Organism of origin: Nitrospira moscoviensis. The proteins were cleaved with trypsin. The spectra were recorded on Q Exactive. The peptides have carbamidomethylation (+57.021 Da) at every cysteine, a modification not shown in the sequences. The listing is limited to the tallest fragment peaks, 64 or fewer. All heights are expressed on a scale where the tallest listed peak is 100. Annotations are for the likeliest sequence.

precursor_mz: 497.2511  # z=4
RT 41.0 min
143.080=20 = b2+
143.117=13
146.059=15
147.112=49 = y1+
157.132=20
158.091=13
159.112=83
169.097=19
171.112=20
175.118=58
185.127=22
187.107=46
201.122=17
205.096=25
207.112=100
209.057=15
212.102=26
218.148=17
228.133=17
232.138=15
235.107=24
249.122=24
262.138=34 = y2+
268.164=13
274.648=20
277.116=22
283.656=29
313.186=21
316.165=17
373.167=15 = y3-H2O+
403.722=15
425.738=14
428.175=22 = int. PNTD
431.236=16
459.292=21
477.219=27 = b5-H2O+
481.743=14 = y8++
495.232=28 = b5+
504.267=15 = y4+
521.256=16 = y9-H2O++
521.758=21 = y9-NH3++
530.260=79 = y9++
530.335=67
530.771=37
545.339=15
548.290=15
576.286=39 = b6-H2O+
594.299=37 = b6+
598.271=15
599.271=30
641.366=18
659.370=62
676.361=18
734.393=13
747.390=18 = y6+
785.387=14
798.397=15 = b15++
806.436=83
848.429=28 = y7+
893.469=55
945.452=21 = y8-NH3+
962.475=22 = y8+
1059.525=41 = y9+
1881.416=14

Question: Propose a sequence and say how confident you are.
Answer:
1. AANHTVVSFPNTDKLEDK (almost certain, 99%)
Probable co-eluting peptide: VSFEALQAK, charge 2, m/z 496.77; its peaks: b2+ 187.107, y2+ 218.148, y4+ 459.292, y6+ 659.370, y7+ 806.436, y8+ 893.469